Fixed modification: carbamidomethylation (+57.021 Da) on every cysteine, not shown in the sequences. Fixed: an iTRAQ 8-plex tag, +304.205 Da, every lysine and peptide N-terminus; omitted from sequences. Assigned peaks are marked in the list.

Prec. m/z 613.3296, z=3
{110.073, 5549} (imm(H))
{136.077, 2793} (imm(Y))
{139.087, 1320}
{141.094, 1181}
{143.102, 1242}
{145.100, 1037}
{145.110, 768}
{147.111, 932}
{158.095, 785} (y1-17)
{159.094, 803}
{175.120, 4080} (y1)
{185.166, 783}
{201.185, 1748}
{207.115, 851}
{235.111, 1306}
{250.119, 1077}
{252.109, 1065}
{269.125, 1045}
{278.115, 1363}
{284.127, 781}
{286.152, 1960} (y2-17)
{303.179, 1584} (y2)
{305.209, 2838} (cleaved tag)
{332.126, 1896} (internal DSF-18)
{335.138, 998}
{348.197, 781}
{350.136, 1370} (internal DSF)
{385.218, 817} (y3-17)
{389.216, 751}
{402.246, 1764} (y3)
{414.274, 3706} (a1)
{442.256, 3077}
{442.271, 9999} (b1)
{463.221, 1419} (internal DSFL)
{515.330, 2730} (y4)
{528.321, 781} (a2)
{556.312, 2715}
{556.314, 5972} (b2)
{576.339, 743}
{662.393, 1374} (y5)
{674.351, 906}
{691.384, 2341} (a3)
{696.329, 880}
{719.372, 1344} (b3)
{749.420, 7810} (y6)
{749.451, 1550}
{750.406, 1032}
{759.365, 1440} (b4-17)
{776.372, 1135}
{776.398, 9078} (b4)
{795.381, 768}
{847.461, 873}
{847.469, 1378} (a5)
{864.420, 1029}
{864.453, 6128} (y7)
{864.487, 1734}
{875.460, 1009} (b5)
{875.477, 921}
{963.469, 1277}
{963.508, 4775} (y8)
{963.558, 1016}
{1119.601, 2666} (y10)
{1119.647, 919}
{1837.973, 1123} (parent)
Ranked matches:
1. HNYGVVDSFLVQR - 0.99
Monoisotopic mass: 1836.9789 Da | Precursor mass error: -6.5 ppm | Intensity explained: 69% | Bonds covered: 12 of 12 | Stretches of unproven order: none

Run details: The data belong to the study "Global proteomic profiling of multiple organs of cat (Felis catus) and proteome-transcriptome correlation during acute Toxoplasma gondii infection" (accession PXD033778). The specimen is from Felis catus. Sample conditions: time: 7 days post-infection. Peptides were produced with trypsin as the protease. The data come from TripleTOF 5600.